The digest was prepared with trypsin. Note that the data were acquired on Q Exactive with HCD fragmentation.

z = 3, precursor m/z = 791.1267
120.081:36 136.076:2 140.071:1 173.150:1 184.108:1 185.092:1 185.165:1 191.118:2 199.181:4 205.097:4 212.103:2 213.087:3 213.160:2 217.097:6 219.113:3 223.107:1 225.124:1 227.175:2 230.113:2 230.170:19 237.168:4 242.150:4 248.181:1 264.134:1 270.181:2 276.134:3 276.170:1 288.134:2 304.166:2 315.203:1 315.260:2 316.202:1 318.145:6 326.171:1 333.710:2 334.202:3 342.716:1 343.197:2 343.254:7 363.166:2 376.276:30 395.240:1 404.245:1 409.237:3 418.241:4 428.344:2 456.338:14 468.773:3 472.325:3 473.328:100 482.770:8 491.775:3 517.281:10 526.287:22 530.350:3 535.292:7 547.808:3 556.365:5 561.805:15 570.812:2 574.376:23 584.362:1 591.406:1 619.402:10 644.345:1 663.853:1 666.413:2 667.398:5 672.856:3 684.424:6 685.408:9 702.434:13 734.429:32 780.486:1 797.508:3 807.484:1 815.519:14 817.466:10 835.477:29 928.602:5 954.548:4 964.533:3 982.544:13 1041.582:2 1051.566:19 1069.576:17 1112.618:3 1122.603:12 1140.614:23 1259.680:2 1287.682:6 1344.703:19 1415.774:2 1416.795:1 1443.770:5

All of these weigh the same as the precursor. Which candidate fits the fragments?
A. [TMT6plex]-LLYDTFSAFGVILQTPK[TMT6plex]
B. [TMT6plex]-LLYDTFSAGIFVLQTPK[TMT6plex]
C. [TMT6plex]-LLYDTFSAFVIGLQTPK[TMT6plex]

[TMT6plex]-LLYDTFSAFGVILQTPK[TMT6plex], choice A. Count of matched b and y ions: 18 for A, 14 for B and 15 for C.

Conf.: very high, 99%
Assigned peaks: imm F 120.081, imm Y 136.076, internal VI-CO 185.165, internal AF-CO 191.118, internal IL-CO 199.181, internal FG 205.097, internal QT-H2O 212.103, internal VI 213.160, internal AF 219.113, internal IL 227.175, internal QT 230.113, cleaved tag 230.170, y2++ 237.168, internal LQ 242.150, internal GVI 270.181, internal AFG 276.134, internal FGV 304.166, a1 315.260, y4-H2O++ 342.716, internal LQT 343.197, b1 343.254, internal SAFG 363.166, y1 376.276, a2 428.344, b2 456.338, y2 473.328, y3-H2O 556.365, y3 574.376, a3 591.406, b3 619.402, y4-H2O 684.424, y4-NH3 685.408, y4 702.434, b4 734.429, y5-H2O 797.508, a5 807.484, y5 815.519, b5-H2O 817.466, b5 835.477, y6 928.602, a6 954.548, b6-H2O 964.533, b6 982.544, a7 1041.582, b7-H2O 1051.566, b7 1069.576, a8 1112.618, b8-H2O 1122.603, b8 1140.614, a9 1259.680, b9 1287.682, b10 1344.703, a11 1415.774, b11 1443.770